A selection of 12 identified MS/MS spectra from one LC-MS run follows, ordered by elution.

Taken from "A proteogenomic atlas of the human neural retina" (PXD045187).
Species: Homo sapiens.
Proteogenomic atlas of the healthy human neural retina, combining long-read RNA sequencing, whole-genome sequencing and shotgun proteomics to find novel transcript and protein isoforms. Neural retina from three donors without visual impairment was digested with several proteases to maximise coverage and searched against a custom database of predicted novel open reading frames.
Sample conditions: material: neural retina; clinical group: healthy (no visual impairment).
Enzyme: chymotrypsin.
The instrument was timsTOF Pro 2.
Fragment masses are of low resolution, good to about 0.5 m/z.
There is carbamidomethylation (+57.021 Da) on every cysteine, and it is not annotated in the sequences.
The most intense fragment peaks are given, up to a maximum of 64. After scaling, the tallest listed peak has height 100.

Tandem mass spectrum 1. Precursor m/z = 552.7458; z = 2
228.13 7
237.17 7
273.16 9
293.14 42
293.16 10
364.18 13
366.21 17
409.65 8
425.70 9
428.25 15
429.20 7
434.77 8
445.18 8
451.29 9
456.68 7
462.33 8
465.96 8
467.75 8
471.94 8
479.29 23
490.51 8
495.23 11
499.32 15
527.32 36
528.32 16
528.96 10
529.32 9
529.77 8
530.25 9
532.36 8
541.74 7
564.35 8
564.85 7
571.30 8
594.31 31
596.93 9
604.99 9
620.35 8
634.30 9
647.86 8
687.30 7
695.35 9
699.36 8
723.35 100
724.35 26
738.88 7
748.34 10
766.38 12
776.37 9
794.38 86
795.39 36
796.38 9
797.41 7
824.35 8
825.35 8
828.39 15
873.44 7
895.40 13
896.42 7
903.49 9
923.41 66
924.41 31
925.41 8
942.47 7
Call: VHELDEAEY
How sure: very high, 98%
Runners-up: n/a
Modifications: none | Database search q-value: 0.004 | Protein's organism: Homo sapiens | Residues whose order the peaks leave open: V1-H2
Annotated peaks:
b2: 237.17
y2-H2O: 293.14
y3-H2O: 364.18
b3: 366.21
a4: 451.29
b4: 479.29
b5: 594.31
a6: 695.35
b6: 723.35
b6 13C: 724.35
a7: 766.38
b7-H2O: 776.37
b7: 794.38
b7 13C: 795.39
a8: 895.40
b8: 923.41
b8 13C: 924.41

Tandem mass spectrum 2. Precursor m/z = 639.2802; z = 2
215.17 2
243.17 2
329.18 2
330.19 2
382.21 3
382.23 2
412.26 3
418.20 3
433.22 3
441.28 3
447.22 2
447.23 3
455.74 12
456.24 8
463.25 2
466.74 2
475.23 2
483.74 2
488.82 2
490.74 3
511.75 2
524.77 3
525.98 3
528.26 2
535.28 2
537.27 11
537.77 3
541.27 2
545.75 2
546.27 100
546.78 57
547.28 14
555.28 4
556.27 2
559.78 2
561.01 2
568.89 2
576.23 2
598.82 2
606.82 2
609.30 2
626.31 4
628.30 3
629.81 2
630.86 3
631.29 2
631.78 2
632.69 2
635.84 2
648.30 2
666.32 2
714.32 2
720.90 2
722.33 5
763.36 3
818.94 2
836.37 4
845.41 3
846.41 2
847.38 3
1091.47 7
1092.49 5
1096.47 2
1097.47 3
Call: GEPGTNGQHAFY
How sure: high, 95%
Runners-up: n/a
Modifications: none | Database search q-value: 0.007 | Protein's organism: Homo sapiens | Residues whose order the peaks leave open: G1-E2, P3-T5, G7-Q8, H9-A10
Annotated peaks:
y2: 329.18
y3-H2O: 382.21
y4: 537.27
y10++: 546.27
y5-NH3: 648.30
y6: 722.33
y7: 836.37
y10: 1091.47
y10 13C: 1092.49
b11: 1096.47

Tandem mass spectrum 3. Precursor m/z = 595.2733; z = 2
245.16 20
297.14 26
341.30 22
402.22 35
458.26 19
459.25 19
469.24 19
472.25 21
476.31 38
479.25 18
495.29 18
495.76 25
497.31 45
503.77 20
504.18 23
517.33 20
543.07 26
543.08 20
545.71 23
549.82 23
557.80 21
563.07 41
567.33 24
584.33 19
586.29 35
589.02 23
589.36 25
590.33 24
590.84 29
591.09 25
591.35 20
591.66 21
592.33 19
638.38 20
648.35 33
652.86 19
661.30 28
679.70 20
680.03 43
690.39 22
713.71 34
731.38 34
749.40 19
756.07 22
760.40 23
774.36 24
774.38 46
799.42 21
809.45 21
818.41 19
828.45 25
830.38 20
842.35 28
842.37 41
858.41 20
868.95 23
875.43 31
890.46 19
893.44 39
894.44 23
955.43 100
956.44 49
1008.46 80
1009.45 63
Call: SFIKGDTSGDY
How sure: very high, 98%
Runners-up: n/a
Modifications: none | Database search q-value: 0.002 | Protein's organism: Homo sapiens | Residues whose order the peaks leave open: S1-F2, G5-D6, S8-G9
Annotated peaks:
y2: 297.14
b4-H2O: 458.26
b4-NH3: 459.25
b4: 476.31
p-H2O++: 586.29
b6: 648.35
b7-H2O: 731.38
b7: 749.40
b8-H2O: 818.41
y8: 842.37
b9-H2O: 875.43
b9: 893.44
b9 13C: 894.44
y9: 955.43
y9 13C: 956.44
b10: 1008.46
b10 13C: 1009.45

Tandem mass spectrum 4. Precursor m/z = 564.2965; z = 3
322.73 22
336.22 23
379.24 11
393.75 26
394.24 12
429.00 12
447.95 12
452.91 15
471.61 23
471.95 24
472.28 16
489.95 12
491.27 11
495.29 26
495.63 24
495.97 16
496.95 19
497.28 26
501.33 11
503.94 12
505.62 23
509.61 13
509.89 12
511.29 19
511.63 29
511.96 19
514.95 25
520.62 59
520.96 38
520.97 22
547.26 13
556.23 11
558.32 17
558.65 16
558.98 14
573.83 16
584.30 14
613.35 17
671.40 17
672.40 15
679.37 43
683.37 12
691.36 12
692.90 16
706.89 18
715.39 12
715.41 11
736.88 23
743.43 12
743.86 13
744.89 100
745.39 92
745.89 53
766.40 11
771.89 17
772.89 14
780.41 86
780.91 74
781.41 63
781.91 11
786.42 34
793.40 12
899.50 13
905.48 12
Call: KRETGVDLTKDNMAL
How sure: very high, 99%
Runners-up: n/a
Modifications: none | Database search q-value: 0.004 | Protein's organism: Homo sapiens | Residues whose order the peaks leave open: K1-V6, K10-N12
Annotated peaks:
b7++: 393.75
b4-H2O or b13+++: 497.28
b14+++: 520.62
b6: 671.40
b12++: 679.37
y6: 691.36
b13++: 744.89
b14++: 780.41
b7: 786.42
b8: 899.50
y8: 905.48

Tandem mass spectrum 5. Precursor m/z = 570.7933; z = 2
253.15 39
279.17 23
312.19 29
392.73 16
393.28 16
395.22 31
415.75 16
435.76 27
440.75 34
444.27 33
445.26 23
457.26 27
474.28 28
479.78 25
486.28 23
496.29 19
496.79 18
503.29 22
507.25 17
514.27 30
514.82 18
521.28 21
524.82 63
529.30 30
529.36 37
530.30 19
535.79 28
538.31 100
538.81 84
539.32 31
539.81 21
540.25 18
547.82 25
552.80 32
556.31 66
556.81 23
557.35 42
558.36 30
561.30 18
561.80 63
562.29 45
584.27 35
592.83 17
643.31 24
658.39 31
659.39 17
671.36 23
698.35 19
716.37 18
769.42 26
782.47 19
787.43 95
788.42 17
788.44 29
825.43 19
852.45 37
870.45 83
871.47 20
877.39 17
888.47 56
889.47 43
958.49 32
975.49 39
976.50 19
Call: VKESLTETSF
How sure: very high, 99%
Runners-up: n/a
Modifications: none | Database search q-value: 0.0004 | Protein's organism: Homo sapiens | Residues whose order the peaks leave open: K2-S4
Annotated peaks:
y2: 253.15
b4: 444.27
y9++: 521.28
a5: 529.30
p-H2O++: 561.80
y5: 584.27
b6: 658.39
b6 13C: 659.39
b7-H2O: 769.42
b7: 787.43
b7 13C: 788.42
b8-H2O: 870.45
b8: 888.47
b9: 975.49
b9 13C: 976.50

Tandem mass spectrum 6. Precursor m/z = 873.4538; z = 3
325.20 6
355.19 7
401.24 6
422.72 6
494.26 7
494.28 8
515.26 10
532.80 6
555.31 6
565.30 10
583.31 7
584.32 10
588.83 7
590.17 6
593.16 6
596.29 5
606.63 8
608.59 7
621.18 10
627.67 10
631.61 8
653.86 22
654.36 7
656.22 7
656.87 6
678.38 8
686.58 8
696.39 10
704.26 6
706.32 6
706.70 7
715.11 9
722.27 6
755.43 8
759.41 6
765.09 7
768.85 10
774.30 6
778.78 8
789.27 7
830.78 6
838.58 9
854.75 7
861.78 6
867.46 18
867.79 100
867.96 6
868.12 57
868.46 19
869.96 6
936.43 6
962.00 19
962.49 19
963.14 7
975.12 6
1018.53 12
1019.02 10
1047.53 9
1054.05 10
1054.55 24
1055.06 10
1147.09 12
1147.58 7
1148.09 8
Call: EPVWAIGTGKTATPQQAQEVHEKL
How sure: high, 90%
Runners-up: n/a
Modifications: none | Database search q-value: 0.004 | Protein's organism: Homo sapiens | Residues whose order the peaks leave open: E1-V3, G7-T13, P14-V20, H21-L24
Annotated peaks:
b4-H2O: 494.28
b5-H2O: 565.30
b5: 583.31
y11++: 653.86
b13++: 656.87
b6-H2O: 678.38
b6: 696.39
p-H2O+++: 867.79
y18++: 962.00
y19++: 1018.53
b20++: 1047.53
y20++: 1054.55
y21++: 1147.09

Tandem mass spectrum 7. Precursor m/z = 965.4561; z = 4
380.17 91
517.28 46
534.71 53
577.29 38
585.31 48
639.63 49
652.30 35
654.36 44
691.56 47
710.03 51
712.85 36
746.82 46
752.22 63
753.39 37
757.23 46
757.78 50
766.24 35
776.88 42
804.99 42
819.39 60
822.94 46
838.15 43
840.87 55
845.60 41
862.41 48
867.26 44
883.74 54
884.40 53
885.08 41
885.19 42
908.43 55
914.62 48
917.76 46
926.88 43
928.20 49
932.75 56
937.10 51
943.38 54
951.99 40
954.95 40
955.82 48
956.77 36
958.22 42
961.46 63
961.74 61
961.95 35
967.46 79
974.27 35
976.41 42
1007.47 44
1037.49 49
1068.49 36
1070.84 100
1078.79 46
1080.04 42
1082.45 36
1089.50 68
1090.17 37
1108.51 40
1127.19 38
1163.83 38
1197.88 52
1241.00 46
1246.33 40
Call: SYETIGKTTKTPEDGDYSYEIIEKTTRTPEEGGY
How sure: high, 90%
Runners-up: n/a
Modifications: none | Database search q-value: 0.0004 | Protein's organism: Homo sapiens | Residues whose order the peaks leave open: S1-E3, T4-D16, Y17-T26, T28-Y34
Annotated peaks:
b3: 380.17
y7: 752.22
y7 13C: 753.39
y8: 908.43
y18++: 1068.49

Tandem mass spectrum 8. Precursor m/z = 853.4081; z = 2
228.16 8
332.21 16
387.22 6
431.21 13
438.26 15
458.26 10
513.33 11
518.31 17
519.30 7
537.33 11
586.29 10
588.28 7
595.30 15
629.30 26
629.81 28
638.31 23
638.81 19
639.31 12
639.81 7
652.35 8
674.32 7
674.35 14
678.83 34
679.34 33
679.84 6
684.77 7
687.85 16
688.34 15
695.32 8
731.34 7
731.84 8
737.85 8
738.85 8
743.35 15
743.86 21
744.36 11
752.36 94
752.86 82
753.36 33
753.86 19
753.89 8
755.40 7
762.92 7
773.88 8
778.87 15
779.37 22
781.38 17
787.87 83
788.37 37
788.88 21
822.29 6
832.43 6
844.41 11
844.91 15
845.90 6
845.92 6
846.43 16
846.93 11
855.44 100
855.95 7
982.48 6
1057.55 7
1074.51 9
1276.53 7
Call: LNTEDKGDSLDSVEAL
How sure: high, 95%
Runners-up: n/a
Modifications: none | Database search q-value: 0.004 | Protein's organism: Homo sapiens | Residues whose order the peaks leave open: L1-N2, T3-E4, D5-L10, A15-L16
Annotated peaks:
b2: 228.16
y3: 332.21
y4: 431.21
b4: 458.26
y5: 518.31
y5 13C: 519.30
b10++: 537.33
b12++: 638.31
b13++: 687.85
b14++: 752.36
b15++ or y15-H2O++: 787.87
p-H2O++: 844.41
b8-H2O: 855.44

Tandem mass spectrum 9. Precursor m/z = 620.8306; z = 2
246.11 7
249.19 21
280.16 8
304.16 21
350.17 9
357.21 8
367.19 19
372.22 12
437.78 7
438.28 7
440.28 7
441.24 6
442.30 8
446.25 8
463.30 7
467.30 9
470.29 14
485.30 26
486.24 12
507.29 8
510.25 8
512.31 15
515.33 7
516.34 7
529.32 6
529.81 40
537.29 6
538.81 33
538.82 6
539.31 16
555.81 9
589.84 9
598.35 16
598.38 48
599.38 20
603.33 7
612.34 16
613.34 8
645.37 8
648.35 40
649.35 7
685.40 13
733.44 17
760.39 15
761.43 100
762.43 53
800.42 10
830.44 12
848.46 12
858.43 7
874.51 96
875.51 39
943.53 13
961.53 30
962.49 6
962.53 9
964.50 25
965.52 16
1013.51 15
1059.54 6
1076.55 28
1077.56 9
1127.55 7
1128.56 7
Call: IYKGGELISNF
How sure: high, 95%
Runners-up: n/a
Modifications: none | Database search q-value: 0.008 | Protein's organism: Homo sapiens | Residues whose order the peaks leave open: K3-E6, N10-F11
Annotated peaks:
a2: 249.19
y2: 280.16
y3-NH3: 350.17
y3: 367.19
b8++: 437.78
y4-NH3: 463.30
b6: 648.35
b6 13C: 649.35
a7: 733.44
b7: 761.43
b7 13C: 762.43
b8: 874.51
b8 13C: 875.51
b9-H2O: 943.53
b9: 961.53
b9 13C: 962.49
y9: 964.50
y9 13C: 965.52
y10: 1127.55

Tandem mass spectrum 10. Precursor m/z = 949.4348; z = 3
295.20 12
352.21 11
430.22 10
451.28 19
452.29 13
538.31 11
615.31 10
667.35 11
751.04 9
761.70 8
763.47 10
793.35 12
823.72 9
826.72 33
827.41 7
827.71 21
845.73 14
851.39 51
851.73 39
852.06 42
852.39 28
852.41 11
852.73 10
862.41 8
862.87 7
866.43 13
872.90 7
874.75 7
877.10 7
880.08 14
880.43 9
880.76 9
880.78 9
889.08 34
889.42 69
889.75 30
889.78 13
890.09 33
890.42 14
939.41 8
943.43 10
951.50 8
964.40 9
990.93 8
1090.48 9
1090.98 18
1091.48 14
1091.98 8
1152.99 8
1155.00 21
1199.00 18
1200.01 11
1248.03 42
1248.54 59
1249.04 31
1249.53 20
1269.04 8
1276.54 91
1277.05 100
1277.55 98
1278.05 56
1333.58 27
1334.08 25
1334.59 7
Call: SDINLQEKDWTDYDEKAQESVGIY
How sure: high, 90%
Runners-up: n/a
Modifications: none | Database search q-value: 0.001 | Protein's organism: Homo sapiens | Residues whose order the peaks leave open: S1-N4, Q6-W10, T11-D14, E15-K16, A17-Q18
Annotated peaks:
y2: 295.20
y3: 352.21
b4: 430.22
y4: 451.28
y5: 538.31
b10++: 615.31
y6: 667.35
b22+++: 851.39
b14++: 862.41
y8: 866.43
b23+++: 889.42
p-H2O+++: 943.43
b16++: 990.93
b18++: 1090.98
y19++: 1152.99
b19++: 1155.00
b20++: 1199.00
b21++: 1248.54
b22++: 1277.05
b23++: 1333.58

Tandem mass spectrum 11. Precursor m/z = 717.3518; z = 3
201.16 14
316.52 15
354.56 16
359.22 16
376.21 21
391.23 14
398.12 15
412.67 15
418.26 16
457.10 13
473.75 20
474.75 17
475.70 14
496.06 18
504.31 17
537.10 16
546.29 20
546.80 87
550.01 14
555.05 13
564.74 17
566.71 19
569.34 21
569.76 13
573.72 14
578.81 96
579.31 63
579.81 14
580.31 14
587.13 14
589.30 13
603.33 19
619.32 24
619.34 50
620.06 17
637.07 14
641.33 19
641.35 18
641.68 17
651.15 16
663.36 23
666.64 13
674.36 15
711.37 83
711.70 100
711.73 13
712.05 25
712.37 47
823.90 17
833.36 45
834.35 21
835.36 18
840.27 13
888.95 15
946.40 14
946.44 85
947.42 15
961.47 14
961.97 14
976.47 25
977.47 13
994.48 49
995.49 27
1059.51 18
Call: EVFKDLFDPIIEDRHGGY
How sure: very high, 99%
Runners-up: n/a
Modifications: none | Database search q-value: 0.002 | Protein's organism: Homo sapiens | Residues whose order the peaks leave open: E1-V2, L6-D8, E12-D13, R14-Y18
Annotated peaks:
a2: 201.16
b3: 376.21
y8++ or y12+++: 473.75
b4: 504.31
b9++: 546.29
y10++: 578.81
y5: 589.30
b5: 619.34
p-H2O+++: 711.70
y14++: 823.90
y7: 833.36
y7 13C: 834.35
y8: 946.44
y8 13C: 947.42
y16++: 961.47
b8: 994.48
b8 13C: 995.49
y9: 1059.51

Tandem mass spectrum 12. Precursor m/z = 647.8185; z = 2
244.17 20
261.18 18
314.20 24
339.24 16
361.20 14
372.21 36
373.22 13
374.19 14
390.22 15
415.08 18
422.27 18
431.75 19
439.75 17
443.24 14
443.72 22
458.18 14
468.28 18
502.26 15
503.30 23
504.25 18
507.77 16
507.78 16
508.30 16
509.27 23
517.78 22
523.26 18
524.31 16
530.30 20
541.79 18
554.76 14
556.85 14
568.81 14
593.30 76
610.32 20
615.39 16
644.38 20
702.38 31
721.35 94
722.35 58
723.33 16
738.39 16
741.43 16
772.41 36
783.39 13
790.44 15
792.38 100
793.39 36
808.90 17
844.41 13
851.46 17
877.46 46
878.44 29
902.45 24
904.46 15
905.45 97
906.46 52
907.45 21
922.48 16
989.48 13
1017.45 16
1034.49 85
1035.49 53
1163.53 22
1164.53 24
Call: DFKMAQALEEL
How sure: very high, 99%
Runners-up: n/a
Modifications: none | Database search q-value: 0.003 | Protein's organism: Homo sapiens | Residues whose order the peaks leave open: D1-K3, M4-A5
Annotated peaks:
y2: 261.18
y3-H2O: 372.21
b3-NH3: 374.19
y3: 390.22
y4: 503.30
b5: 593.30
y6: 702.38
b6: 721.35
b7: 792.38
b7 13C: 793.39
y8: 904.46
b8: 905.45
b8 13C: 906.46
b9-NH3: 1017.45
b9: 1034.49
b9 13C: 1035.49
b10: 1163.53